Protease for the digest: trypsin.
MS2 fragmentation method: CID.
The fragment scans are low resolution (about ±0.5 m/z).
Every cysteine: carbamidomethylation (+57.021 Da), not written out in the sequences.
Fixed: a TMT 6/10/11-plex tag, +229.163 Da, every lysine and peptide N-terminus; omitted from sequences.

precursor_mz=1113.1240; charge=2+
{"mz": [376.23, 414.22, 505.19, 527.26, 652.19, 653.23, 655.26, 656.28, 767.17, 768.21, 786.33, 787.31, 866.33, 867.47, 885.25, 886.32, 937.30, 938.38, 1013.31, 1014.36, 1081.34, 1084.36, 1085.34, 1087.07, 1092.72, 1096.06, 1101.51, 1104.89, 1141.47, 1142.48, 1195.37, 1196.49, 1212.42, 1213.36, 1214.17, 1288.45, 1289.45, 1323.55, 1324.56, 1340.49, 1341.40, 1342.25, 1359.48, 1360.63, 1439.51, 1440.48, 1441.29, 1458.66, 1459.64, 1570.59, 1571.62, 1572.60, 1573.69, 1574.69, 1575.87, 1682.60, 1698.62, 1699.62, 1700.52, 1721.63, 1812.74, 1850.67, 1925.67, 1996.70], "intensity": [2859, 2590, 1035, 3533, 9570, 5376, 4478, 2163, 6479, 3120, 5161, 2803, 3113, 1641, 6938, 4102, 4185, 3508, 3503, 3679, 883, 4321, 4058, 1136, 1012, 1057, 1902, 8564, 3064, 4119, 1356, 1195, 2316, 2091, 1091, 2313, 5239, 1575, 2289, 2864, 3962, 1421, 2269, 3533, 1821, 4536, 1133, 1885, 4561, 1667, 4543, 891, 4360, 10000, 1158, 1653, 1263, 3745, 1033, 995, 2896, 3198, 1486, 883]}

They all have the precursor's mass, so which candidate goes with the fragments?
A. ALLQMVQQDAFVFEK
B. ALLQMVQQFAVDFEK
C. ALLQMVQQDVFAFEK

ALLQMVQQFAVDFEK, option B.

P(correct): 99%
Peaks accounted for:
y1+	376.23
y2+	505.19
y3+	652.19
y4+	767.17
y5+	866.33
y6+	937.30
y7+	1084.36
y8+	1212.42
y9+	1340.49
y10+	1439.51
y11+	1570.59
y12+	1698.62
b2+	414.22
b3+	527.26
b4+	655.26
b5+	786.33
b6+	885.25
b7+	1013.31
b8+	1141.47
b9+	1288.45
b10+	1359.48
b11+	1458.66
b12+	1573.69
y8-NH3+	1195.37
y9-NH3+	1323.55
precursor-NH3++	1104.89
y3+ isotope	653.23
b4+ isotope	656.28
y4+ isotope	768.21
b5+ isotope	787.31
y5+ isotope	867.47
b6+ isotope	886.32
y8-NH3+ isotope	1196.49
y8+ isotope	1213.36